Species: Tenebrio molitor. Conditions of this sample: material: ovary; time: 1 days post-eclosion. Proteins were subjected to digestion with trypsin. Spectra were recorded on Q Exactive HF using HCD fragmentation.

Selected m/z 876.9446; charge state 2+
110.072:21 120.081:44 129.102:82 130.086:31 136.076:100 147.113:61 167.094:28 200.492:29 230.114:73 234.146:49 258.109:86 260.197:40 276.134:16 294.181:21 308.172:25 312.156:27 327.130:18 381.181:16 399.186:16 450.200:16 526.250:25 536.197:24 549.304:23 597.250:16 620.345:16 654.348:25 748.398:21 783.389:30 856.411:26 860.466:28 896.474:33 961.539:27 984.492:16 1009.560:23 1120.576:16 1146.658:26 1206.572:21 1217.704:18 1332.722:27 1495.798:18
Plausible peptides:
#1 [Carbamidomethyl]-AEYDAGKDILC[Carbamidomethyl]TVLK	toss-up, 55%
#2 AE[Carbamidomethyl]YDAGKDILC[Carbamidomethyl]TVLK	long shot, 15%
Same sequence; the site is what is uncertain.
Measured neutral mass: 1751.875 Da
Labelled peaks (best match):
y1-H2O 129.102
y1-NH3 130.086
Y immonium 136.076
y1 147.113
a2 230.114
b2 258.109
y2 260.197
b4 536.197
y5 620.345
y13++ 748.398
y8 961.539
y10 1146.658
y11 1217.704
y12 1332.722
y13 1495.798